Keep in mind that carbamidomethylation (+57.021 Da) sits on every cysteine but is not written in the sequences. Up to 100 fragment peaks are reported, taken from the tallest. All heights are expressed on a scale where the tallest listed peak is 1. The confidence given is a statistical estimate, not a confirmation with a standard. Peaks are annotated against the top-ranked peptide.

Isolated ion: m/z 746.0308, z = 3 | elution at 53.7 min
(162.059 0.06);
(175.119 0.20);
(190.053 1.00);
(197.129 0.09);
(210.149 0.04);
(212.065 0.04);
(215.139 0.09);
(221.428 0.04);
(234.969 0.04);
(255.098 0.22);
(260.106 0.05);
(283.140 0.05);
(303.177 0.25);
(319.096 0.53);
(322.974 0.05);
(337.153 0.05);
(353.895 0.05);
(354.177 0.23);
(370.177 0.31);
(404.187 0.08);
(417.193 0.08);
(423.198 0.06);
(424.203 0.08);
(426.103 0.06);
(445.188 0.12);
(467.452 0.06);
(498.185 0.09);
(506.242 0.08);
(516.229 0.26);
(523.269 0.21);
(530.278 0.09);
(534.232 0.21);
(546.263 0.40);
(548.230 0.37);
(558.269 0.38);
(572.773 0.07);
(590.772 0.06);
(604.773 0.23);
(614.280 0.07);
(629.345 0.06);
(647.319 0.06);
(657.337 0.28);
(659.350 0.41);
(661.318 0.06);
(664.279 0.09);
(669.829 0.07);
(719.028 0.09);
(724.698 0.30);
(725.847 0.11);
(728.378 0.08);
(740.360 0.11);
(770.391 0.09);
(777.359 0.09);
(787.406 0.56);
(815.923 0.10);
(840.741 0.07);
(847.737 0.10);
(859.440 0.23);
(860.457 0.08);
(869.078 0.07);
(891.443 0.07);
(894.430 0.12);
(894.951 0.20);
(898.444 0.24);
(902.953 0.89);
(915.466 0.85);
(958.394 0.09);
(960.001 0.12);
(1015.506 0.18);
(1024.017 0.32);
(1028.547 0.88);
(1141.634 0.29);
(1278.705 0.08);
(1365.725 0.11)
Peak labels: 175.119 -> y1 +R, 303.177 -> y2 +Q, 546.263 -> y4 +NE, 659.350 -> y5 +L, 787.406 -> y6 +Q, 915.466 -> y7 +Q, 1028.547 -> y8 +L, 1141.634 -> y9 +L, 1365.725 -> y11 +SH, 815.923 -> y13²⁺ +HQ, 859.440 -> y14²⁺ +S, 1024.017 -> y17²⁺ +EIS, 190.053 -> b1 +[Acetyl]-M[Oxidation], 319.096 -> b2 +E, 958.394 -> b8, 548.230 -> b9²⁺ +H, 604.773 -> b10²⁺ +L, 661.318 -> b11²⁺ +L, 898.444 -> y7-NH3, 1015.506 -> y17-NH3²⁺, 255.098 -> b2-CH4SO, 894.430 -> b15-NH3²⁺, 162.059 -> a1, 404.187 -> a3, 724.698 -> precursor-CH4SO³⁺, 740.360 -> precursor-NH3³⁺
Putative peptide: [Acetyl]-M[Oxidation]EISSHQSHLLQQLNEQR
Chance of being right: 0.99
Close rivals: none found
Modified residues: acetylation on the N-terminus and oxidation on M1; Monoisotopic mass: 2235.0702 Da; Mass error: +0.2 ppm; Matched intensity: 59%; Backbone bonds with an ion: 14 of 17; Source protein: Zinc finger and BTB domain-containing protein 8A (ZBTB8A, Q96BR9); Residues: 1-18; Protein's organism: Homo sapiens; Order not fixed by the main ion series: I3-S4, H6-Q7, N15-E16

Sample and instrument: In terms of species, the sample is from Homo sapiens. Experimental condition: strain: U2OS; treatment: hydroxyurea; time: 2 h; extract: His10-SUMO-2 conjugate purification (denaturing). The proteins underwent trypsin digestion. Precursor fragmentation: HCD.